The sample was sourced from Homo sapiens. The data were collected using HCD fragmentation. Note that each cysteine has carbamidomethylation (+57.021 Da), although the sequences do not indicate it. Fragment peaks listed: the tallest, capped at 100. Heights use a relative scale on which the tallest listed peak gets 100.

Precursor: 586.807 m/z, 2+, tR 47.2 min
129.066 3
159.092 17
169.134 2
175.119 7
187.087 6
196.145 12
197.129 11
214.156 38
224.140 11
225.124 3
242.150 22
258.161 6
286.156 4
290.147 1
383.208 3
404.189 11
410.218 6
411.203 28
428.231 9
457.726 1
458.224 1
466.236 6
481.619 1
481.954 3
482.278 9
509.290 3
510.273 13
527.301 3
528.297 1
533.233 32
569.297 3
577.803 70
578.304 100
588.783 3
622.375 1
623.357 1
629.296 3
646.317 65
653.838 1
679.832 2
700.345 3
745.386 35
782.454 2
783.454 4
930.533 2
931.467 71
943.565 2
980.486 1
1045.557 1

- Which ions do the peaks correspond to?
  175.119 y1 +R
290.147 y2 +D
404.189 y3 +N
533.233 y4 +E
646.317 y5 +L
745.386 y6 +V
931.467 y7 +W
466.236 y7++
242.150 b2 +QI
428.231 b3 +W
527.301 b4 +V
629.296 y5-NH3
457.726 y7-NH3++
224.140 b2-H2O
225.124 b2-NH3
410.218 b3-H2O
411.203 b3-NH3
509.290 b4-H2O
510.273 b4-NH3
622.375 b5-H2O
623.357 b5-NH3
980.486 b8-H2O
214.156 a2
577.803 prec-H2O++
258.161 internal WV-CO
286.156 internal WV
159.092 immonium W
458.224 y7-NH3++ iso1
578.304 prec-H2O++ iso1

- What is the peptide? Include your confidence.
  QIWVLENDR (99%)

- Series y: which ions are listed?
  y1, y2, y3, y4, y5, y6 and y7.

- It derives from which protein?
  Protein kinase C-binding protein NELL2 (NELL2, Q99435), residues 651 to 659.